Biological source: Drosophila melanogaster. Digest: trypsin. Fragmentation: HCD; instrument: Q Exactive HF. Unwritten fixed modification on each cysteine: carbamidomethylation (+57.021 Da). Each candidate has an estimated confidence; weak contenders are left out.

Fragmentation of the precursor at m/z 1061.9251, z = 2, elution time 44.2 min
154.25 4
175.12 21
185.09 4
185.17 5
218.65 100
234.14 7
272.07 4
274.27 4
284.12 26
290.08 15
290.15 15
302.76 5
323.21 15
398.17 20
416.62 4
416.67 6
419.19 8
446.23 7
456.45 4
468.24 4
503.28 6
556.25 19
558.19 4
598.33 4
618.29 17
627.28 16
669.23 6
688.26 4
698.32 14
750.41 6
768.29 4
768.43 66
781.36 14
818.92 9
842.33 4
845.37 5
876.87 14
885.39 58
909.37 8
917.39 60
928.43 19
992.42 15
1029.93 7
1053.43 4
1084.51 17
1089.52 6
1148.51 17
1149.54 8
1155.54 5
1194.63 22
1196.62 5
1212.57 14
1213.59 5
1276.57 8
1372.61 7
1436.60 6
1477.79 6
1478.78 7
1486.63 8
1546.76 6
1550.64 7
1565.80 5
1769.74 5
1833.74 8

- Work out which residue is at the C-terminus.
  Arginine, written R.

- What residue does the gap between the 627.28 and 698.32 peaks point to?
  The interval measures 71.04 and matches alanine (A), residue mass 71.04.

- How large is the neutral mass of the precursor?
  2121.836 Da, which is the difference m/z − 1.00728 multiplied by 2.

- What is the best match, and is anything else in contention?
  * ECPGENCGAGVFM(+15.99)AAHEDR, 0.99

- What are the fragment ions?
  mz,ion
917.39,y17(2+)
885.39,y17-CH4SO(2+)
284.12,internal-PGE
175.12,y1
398.17,internal-PGEN
556.25,y4
1148.51,y10
1084.51,y10-CH4SO
627.28,y5
290.15,y2
290.08,b2
992.42,y8
698.32,y6
781.36,y7-CH4SO
1212.57,y12-CH4SO
1276.57,y12
1833.74,y17
419.19,y3
1550.64,y14
1436.60,y13
669.23,b6-H2O
1155.54,y11-CH4SO
845.37,y7
272.07,b2-H2O
558.19,internal-PGENC